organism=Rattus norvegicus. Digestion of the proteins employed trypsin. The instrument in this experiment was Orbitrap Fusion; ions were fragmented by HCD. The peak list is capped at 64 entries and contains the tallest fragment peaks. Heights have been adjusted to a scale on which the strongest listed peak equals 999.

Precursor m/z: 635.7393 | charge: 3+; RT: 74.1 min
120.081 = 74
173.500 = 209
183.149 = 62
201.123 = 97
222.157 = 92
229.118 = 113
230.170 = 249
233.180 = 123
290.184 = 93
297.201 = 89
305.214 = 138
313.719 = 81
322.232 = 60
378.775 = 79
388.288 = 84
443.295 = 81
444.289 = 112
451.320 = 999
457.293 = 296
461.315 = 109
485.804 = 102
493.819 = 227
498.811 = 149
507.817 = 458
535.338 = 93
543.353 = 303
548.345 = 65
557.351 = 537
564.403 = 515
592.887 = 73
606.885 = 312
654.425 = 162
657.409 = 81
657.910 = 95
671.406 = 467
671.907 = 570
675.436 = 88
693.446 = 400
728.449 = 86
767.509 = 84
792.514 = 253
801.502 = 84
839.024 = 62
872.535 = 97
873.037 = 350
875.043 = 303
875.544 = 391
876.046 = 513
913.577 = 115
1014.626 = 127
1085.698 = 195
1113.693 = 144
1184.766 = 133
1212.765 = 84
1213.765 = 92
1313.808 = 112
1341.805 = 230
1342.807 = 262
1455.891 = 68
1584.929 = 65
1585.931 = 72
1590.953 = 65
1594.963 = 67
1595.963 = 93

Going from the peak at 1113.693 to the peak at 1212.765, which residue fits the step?
Measured gap 99.072 versus residue mass 99.068: a match to valine (V).

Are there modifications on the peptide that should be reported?
Yes. Reportable: a TMTpro tag on the N-terminus and a TMTpro tag on K11.

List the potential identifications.
[+304.2071]-RPILETVVEIK[+304.2071] (99%)

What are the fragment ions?
201.123  internal-TV
229.118  internal-VE
305.214  intact tag
451.320  y1
457.293  b5^2
461.315  b1
498.811  b6-18^2
507.817  b6^2
548.345  b7-18^2
557.351  b7^2
564.403  y2
606.885  b8^2
654.425  b3-17
671.406  b9^2
671.907  b9^2 isotope
675.436  y3-18
693.446  y3
767.509  b4-17
792.514  y4
913.577  b5
1014.626  b6
1085.698  a7
1113.693  b7
1184.766  a8
1212.765  b8
1213.765  b8 isotope
1313.808  a9
1341.805  b9
1342.807  b9 isotope

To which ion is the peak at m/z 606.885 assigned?
The identity of the m/z 606.885 peak is b8^2: the first 8 residues (RPILETVV), charge 2+.